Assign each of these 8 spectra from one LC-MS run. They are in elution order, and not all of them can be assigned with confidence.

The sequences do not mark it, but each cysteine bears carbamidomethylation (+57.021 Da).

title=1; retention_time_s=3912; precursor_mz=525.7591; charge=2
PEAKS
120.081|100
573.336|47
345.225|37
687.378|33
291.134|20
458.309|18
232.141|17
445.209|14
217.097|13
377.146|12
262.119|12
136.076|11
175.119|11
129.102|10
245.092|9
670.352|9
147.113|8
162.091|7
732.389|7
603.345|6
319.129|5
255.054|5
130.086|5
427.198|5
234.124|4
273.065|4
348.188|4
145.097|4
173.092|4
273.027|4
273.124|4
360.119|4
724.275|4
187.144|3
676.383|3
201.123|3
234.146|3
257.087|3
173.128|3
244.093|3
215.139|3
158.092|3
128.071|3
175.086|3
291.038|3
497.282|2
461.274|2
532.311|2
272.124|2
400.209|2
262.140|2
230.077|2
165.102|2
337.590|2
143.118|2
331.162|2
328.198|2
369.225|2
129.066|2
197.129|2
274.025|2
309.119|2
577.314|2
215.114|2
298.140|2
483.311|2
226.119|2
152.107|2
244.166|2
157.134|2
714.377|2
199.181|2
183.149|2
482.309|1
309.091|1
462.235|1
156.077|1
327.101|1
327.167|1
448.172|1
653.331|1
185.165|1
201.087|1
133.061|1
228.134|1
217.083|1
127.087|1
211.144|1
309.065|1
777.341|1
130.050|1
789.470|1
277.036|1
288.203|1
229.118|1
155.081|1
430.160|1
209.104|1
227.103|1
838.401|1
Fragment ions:
* 291.13 = a2
* 136.08 = Y immonium
* 129.10 = y1-H2O
* 147.11 = y1
* 732.39 = y7
* 603.35 = y6
* 319.13 = b2
* 130.09 = y1-NH3
* 348.19 = y3
* 234.15 = y2
* 128.07 = a1
* 461.27 = y4
* 532.31 = y5
* 331.16 = y3-NH3
* 714.38 = y7-H2O
* 448.17 = b3
* 430.16 = b3-H2O
Top candidate: (+26)-EYEAALNSK (35%); none of these (65%)

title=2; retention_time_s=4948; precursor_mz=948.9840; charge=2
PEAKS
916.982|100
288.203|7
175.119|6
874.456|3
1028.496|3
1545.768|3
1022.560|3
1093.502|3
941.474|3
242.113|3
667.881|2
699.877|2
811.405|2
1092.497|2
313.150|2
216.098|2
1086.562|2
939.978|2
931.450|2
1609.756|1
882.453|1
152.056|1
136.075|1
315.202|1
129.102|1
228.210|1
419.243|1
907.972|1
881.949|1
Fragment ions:
* 916.98 = precursor-CH4SO++
* 288.20 = y2
* 175.12 = y1
* 1545.77 = b15-CH4SO
* 1022.56 = y9-CH4SO
* 242.11 = b2
* 667.88 = y12-CH4SO++
* 699.88 = y12++
* 811.41 = b8
* 313.15 = b3
* 1086.56 = y9
* 939.98 = precursor-H2O++
* 1609.76 = b15
Top candidate: (ac)-AQAGEGVRPSPM(ox)QLELR (40%); none of these (60%)

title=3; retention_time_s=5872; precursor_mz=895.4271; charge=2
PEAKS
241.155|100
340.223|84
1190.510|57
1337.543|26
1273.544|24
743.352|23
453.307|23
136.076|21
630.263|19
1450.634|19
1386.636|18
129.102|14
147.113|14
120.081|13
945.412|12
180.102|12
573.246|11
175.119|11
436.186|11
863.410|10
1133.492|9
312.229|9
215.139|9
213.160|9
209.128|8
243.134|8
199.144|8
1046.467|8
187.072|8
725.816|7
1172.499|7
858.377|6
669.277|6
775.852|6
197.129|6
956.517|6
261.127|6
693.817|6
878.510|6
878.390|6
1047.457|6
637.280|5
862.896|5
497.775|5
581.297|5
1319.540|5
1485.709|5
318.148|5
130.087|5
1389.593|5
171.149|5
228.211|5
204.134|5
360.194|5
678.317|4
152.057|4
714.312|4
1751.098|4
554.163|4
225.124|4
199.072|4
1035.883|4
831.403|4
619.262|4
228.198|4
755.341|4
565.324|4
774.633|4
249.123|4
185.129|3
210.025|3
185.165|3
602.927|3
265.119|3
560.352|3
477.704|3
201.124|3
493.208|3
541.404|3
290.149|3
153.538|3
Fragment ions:
* 241.16 = b2
* 340.22 = b3
* 1190.51 = y11
* 1337.54 = y12
* 1273.54 = y12-CH4SO
* 743.35 = y6
* 453.31 = b4
* 630.26 = y5
* 1450.63 = y13
* 1386.64 = y13-CH4SO
* 129.10 = y1-H2O
* 147.11 = y1
* 945.41 = y8
* 573.25 = y4
* 436.19 = y3
* 1133.49 = y10
* 312.23 = a3
* 213.16 = a2
* 199.14 = int. VV
* 1046.47 = y9
* 725.82 = y13++
* 1172.50 = y11-H2O
* 858.38 = y7
* 669.28 = y12++
* 261.13 = int. LM(ox)
* 693.82 = y13-CH4SO++
* 637.28 = y12-CH4SO++
* 1319.54 = y12-H2O
* 1485.71 = y14-CH4SO
* 318.15 = int. LM(ox)G
* 130.09 = y1-NH3
* 171.15 = int. VV-CO
* 360.19 = int. VLM(ox)
Top candidate: (ac)-VVVLM(ox)GSTSDLGHCEK (90%)
Formula: C74H124N20O27S2; Monoisotopic mass: 1788.8386 Da; Bonds covered: 13 of 15; Protein: Bifunctional phosphoribosylaminoimidazole carboxylase/phosphoribosylaminoimidazole succinocarboxamide synthetase (PAICS, P22234); Protein's organism: Homo sapiens

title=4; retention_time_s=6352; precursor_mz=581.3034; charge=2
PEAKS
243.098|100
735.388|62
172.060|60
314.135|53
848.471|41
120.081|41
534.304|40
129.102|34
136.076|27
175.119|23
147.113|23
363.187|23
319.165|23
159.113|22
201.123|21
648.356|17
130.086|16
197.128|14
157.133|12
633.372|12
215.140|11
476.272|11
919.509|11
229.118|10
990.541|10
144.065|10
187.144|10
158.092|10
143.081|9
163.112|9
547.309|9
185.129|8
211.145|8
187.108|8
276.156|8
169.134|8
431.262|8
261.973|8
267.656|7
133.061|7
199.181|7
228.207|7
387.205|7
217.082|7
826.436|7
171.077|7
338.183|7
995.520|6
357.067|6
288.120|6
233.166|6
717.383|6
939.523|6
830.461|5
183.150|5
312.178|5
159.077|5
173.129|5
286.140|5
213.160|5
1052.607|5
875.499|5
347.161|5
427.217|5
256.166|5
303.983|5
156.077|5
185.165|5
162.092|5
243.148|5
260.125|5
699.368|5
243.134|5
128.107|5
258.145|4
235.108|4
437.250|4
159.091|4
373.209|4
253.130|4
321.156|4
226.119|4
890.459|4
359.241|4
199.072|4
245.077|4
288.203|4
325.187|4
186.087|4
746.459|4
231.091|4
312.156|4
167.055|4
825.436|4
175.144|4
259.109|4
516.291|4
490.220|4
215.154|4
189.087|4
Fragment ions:
* 243.10 = b2
* 735.39 = y7
* 172.06 = b1
* 314.14 = b3
* 848.47 = y8
* 129.10 = y1-H2O
* 147.11 = y1
* 363.19 = y3
* 201.12 = int. LS
* 648.36 = y6
* 130.09 = y1-NH3
* 157.13 = int. AL-CO
* 476.27 = y4
* 919.51 = y9
* 990.54 = y10
* 144.07 = a1
* 143.08 = int. AA
* 547.31 = y5
* 185.13 = int. AL
* 276.16 = y2
* 217.08 = int. SE
* 171.08 = int. ST-H2O
* 717.38 = y7-H2O
* 830.46 = y8-H2O
* 173.13 = int. LS-CO
* 286.14 = a3
* 427.22 = b4
* 256.17 = int. AAL
* 260.13 = int. STA
* 258.15 = y2-H2O
* 373.21 = int. ALST
* 199.07 = int. SE-H2O
* 189.09 = int. ST
Top candidate: (ac)-EAALSTALSEK (90%)
Formula: C49H84N12O20; Monoisotopic mass: 1160.5925 Da; Bonds covered: 10 of 10; Protein: Prelamin-A/C (LMNA, P02545); Protein's organism: Homo sapiens

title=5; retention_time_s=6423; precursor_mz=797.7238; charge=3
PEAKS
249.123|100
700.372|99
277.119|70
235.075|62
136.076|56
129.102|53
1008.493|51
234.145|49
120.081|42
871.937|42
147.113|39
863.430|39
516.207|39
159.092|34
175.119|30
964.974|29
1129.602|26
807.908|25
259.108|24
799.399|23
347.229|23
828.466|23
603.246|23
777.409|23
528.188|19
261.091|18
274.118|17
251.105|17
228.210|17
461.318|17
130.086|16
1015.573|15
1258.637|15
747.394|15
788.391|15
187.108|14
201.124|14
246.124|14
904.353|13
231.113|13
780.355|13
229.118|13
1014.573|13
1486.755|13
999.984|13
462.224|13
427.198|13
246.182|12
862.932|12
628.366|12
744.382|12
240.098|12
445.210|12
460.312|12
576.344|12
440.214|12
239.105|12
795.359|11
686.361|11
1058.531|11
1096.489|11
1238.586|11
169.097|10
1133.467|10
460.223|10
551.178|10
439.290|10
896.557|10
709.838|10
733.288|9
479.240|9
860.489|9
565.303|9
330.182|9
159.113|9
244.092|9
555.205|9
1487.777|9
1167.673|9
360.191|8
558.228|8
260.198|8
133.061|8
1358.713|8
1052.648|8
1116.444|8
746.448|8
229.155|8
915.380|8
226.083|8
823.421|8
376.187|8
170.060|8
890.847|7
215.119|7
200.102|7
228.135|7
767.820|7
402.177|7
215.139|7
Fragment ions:
* 249.12 = a2
* 700.37 = y6
* 277.12 = b2
* 1008.49 = y17++
* 120.08 = F immonium
* 871.94 = y15++
* 863.43 = y15-NH3++
* 159.09 = W immonium
* 175.12 = y1
* 964.97 = y16++
* 1129.60 = y10
* 807.91 = y14++
* 259.11 = b2-H2O
* 799.40 = y14-NH3++
* 828.47 = y7
* 274.12 = int. SW
* 1015.57 = y9 iso1
* 1258.64 = y11
* 187.11 = int. VS
* 201.12 = int. DL-CO
* 246.12 = int. SW-CO
* 229.12 = int. DL
* 1014.57 = y9
* 1486.76 = y13
* 999.98 = y17-NH3++
* 862.93 = y15-H2O++
* 445.21 = b4-H2O
* 686.36 = y12++
* 169.10 = int. VS-H2O
* 565.30 = y10++
* 159.11 = int. VS-CO
* 244.09 = int. QD
* 558.23 = int. WQQD
* 376.19 = b3
* 200.10 = int. QA
* 402.18 = int. SWQ
Top candidate: EFVSWQQDLEDSVKPTQQAR (99%)
Formula: C104H159N29O36; Monoisotopic mass: 2390.1503 Da; Bonds covered: 13 of 19; Protein: 5'-AMP-activated protein kinase subunit beta-2 (PRKAB2, O43741); Protein's organism: Homo sapiens

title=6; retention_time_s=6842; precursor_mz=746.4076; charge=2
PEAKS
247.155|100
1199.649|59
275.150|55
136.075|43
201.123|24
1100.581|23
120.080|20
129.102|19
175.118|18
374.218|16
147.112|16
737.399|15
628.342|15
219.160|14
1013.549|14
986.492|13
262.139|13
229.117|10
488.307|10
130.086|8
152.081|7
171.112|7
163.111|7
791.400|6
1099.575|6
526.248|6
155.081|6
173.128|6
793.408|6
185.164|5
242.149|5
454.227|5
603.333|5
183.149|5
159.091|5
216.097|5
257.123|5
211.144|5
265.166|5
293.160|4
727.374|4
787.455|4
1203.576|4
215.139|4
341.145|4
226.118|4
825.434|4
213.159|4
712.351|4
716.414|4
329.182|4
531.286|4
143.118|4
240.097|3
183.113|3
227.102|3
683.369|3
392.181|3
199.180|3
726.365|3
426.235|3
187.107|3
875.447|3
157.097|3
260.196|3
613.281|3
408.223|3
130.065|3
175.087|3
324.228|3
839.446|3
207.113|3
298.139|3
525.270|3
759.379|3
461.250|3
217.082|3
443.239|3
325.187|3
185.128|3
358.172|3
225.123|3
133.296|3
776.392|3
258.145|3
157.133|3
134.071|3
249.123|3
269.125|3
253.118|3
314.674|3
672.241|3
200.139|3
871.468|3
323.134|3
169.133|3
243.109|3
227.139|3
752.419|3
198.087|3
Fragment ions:
* 1199.65 = y11
* 275.15 = b2-H2O
* 1100.58 = y10
* 129.10 = y1-H2O
* 374.22 = b3-H2O
* 147.11 = y1
* 737.40 = precursor-H2O++
* 1013.55 = y9
* 986.49 = b9-H2O
* 262.14 = y2
* 488.31 = y4
* 130.09 = y1-NH3
* 152.08 = a1
* 1099.58 = b10-H2O
* 526.25 = int. PEALD
* 603.33 = y5
* 265.17 = a2
* 293.16 = b2
* 787.46 = y7
* 716.41 = y6
* 298.14 = int. PEA
* 461.25 = b4-H2O
* 776.39 = b7
* 871.47 = b8-H2O
Top candidate: (ac)-HLVSPEALDLLDK (75%); none of these (25%)

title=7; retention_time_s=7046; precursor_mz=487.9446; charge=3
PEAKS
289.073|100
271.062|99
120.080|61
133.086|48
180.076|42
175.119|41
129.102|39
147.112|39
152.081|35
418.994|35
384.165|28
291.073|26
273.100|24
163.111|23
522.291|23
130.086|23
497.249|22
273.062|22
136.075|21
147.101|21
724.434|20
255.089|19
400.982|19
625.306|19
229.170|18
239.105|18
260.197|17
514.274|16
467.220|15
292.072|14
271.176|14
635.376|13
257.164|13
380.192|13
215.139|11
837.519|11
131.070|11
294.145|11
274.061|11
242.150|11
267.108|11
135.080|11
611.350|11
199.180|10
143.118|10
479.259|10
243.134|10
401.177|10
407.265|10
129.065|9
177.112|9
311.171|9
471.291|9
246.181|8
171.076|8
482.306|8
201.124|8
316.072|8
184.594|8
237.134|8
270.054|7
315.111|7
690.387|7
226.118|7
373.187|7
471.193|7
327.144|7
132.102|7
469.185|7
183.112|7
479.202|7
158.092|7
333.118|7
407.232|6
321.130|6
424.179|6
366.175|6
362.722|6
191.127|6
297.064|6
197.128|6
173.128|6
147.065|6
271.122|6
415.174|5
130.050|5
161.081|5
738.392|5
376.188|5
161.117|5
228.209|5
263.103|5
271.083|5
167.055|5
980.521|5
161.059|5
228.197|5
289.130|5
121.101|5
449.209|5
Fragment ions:
* 120.08 = F immonium
* 180.08 = b1
* 129.10 = y1-H2O
* 147.11 = y1
* 152.08 = a1
* 384.17 = b3
* 130.09 = y1-NH3
* 497.25 = b4
* 724.43 = y6
* 625.31 = b5
* 380.19 = int. LEH
* 837.52 = y7
* 611.35 = y5
* 479.26 = int. LEHV
* 246.18 = y2
* 482.31 = y4
* 327.14 = b2
* 366.18 = int. EHV
* 362.72 = y6++
* 173.13 = y3++
* 738.39 = b6
* 980.52 = b8
Top candidate: (ac)-HFGLQILEHVVK (90%)
Formula: C69H108N18O17; Monoisotopic mass: 1460.8140 Da; Bonds covered: 11 of 11; Protein: Exportin-5 (XPO5, Q9HAV4); Protein's organism: Homo sapiens

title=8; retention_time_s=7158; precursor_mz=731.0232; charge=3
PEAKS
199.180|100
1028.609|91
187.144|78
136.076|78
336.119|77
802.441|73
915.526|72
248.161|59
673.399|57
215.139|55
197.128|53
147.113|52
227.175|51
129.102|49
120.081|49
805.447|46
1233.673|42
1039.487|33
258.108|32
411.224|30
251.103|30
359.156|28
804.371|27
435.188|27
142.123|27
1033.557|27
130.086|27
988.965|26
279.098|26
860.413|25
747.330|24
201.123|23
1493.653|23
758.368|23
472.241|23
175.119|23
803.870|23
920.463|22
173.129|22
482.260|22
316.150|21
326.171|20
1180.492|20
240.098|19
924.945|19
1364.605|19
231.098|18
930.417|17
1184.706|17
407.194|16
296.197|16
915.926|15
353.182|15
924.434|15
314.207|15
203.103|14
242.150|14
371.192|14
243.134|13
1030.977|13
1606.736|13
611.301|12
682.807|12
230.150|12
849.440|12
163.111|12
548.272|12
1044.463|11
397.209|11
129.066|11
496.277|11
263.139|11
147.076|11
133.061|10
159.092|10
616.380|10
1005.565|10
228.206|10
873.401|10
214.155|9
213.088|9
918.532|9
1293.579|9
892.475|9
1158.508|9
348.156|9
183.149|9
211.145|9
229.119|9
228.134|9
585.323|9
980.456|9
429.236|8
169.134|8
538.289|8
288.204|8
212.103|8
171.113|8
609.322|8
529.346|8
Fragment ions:
* 187.14 = a2
* 136.08 = Y immonium
* 248.16 = y2
* 215.14 = b2
* 197.13 = b2-H2O
* 147.11 = y1
* 129.10 = y1-H2O
* 120.08 = F immonium
* 1039.49 = y18++
* 411.22 = y3
* 359.16 = int. TEQ
* 804.37 = y14++ iso1
* 1033.56 = b9
* 130.09 = y1-NH3
* 988.97 = y17++
* 860.41 = y15++
* 747.33 = y13++
* 1493.65 = y13
* 758.37 = y6
* 472.24 = b4
* 803.87 = y14++
* 920.46 = b8
* 482.26 = y4
* 326.17 = b3-H2O
* 930.42 = y8
* 915.93 = y16-NH3++
* 353.18 = int. EQL-H2O
* 924.43 = y16++
* 371.19 = int. EQL
* 1030.98 = y18-NH3++
* 1606.74 = y14
* 611.30 = y5
* 230.15 = y2-H2O
* 849.44 = b7
* 1044.46 = y9
* 1005.57 = a9
* 873.40 = y7
* 892.48 = a8
* 1158.51 = y10
* 348.16 = int. FEA
* 585.32 = b5
* 980.46 = y17-NH3++
Top candidate: ITEQLIEAINNGDFEAYTK with a sodium ion in place of a proton (+21.982 Da); the site is not settled (90%)
Protein: Calcium/calmodulin-dependent protein kinase type II subunit gamma (CAMK2G, Q13555); Protein's organism: Homo sapiens

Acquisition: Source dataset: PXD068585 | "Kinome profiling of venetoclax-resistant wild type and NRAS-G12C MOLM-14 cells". Material from Homo sapiens was analysed. The sample was digested using trypsin. Mass spectrometer: Q Exactive HF. Fragmentation method: HCD.